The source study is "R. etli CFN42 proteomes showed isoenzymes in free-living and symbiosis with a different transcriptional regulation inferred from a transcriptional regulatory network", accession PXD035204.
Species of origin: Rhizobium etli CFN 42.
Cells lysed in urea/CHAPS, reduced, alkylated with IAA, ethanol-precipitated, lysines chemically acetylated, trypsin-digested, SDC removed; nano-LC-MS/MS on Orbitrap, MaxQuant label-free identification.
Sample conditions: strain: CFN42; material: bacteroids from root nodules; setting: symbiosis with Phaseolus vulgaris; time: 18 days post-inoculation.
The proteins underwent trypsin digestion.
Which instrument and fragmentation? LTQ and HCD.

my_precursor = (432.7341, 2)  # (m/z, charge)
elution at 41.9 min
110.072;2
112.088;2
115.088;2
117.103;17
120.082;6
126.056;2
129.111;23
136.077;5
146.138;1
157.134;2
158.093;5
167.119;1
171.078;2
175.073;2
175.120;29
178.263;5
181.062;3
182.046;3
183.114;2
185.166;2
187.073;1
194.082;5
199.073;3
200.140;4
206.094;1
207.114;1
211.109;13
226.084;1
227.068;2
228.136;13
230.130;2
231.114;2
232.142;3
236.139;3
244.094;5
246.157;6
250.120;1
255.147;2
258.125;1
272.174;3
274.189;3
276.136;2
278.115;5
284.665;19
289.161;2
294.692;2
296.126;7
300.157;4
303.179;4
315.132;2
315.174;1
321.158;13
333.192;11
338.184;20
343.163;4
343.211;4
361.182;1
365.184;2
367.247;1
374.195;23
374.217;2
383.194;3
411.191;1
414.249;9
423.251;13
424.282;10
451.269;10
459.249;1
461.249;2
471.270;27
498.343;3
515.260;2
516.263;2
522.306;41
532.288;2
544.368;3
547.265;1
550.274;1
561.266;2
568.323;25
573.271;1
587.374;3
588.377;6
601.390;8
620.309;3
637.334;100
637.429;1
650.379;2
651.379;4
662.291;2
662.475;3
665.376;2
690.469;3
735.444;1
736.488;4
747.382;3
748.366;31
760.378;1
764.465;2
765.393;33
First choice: VQDAIYR
Estimated confidence: high
Runners-up: none
Modified residues: none
Elemental formula: C38H61N11O12
Precursor error: +4.1 ppm
Share of listed intensity explained: 52%
Cleavages seen: 6 of 6
Protein: Hypothetical conserved protein (RHE_PE00010, Q2K005)
Protein positions: 1405-1411
Precursor neutral mass: 863.454 Da
Peak annotations: 637.334 y5, 522.306 y4, 765.393 y6, 748.366 y6-NH3, 175.120 y1, 374.195 y6-H2O(2+), 338.184 y2, 321.158 y2-NH3, 228.136 b2, 211.109 b2-NH3, 451.269 y3, 136.077 immonium Y, 244.094 int(QD), 158.093 y1-NH3, 300.157 int(DAI), 200.140 a2, 343.163 b3, 620.309 y5-NH3, 747.382 y6-H2O, 315.132 int(QDA), 112.088 immonium R-NH3, 187.073 int(DA)